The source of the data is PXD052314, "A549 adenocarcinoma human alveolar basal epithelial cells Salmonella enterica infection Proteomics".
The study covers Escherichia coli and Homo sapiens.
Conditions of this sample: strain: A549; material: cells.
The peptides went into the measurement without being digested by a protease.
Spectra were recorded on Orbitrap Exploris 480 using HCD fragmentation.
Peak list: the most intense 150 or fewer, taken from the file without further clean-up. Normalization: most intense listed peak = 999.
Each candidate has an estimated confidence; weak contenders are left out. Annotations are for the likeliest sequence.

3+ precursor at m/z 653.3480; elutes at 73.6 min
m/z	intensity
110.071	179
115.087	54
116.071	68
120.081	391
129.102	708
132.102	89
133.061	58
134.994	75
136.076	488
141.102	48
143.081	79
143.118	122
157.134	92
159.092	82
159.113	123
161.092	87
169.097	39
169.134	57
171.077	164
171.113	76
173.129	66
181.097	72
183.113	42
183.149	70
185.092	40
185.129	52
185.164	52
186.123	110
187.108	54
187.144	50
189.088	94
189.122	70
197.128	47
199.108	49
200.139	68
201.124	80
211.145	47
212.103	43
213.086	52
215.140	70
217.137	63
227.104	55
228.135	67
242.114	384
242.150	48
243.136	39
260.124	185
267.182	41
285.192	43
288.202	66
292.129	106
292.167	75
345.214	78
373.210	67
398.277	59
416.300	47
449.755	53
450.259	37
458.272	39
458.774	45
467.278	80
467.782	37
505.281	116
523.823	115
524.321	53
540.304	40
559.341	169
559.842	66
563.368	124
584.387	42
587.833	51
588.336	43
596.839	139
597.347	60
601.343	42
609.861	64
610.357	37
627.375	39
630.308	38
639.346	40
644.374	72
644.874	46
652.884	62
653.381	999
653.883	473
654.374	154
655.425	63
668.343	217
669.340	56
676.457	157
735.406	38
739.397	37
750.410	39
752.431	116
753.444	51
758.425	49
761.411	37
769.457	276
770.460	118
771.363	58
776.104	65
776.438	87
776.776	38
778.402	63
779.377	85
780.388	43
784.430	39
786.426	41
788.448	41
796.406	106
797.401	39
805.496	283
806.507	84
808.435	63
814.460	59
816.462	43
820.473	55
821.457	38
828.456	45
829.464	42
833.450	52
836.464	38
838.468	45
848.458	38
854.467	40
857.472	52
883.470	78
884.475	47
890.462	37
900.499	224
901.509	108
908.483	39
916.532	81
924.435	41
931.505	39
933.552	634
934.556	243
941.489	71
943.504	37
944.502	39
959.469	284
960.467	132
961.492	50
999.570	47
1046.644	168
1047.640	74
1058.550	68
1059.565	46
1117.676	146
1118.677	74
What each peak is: 132.102 is y1+, 189.122 is y2+, 505.281 is y5+, 668.343 is y6+, 796.406 is y7+, 959.469 is y8+, 1058.550 is y9+, 908.483 is y16++, 143.081 is b2+, 584.387 is b6+, 655.425 is b7+, 769.457 is b8+, 900.499 is b9+, 999.570 is b10+, 171.113 is y2-H2O+, 779.377 is y7-NH3+, 212.103 is b3-H2O+, 752.431 is b8-NH3+, 883.470 is b9-NH3+, 115.087 is a2+, 136.076 is Imm-Y, 770.460 is b8+ isotope, 884.475 is b9-NH3+ isotope, 901.509 is b9+ isotope, 960.467 is y8+ isotope
Best match: AASKLLANMVYQYKGMGL [very strong, 99%]
Mods: none
Formula: C88H144N22O24S2
Intensity explained: 21%
Cleavages seen: 11 of 17
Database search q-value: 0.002
Protein: Proteasome subunit beta type-5 (PSMB5, P28074)
Protein's organism: Homo sapiens
Another precursor seems to contribute: STAIQELFKRI (2+), giving 189.088 is b2+, 260.124 is b3+, 288.202 is y2+, 373.210 is b4+, 416.300 is y3+, 563.368 is y4+, 630.308 is b6+, 805.496 is y6+, 890.462 is b8+, 933.552 is y7+, 1046.644 is y8+, 1117.676 is y9+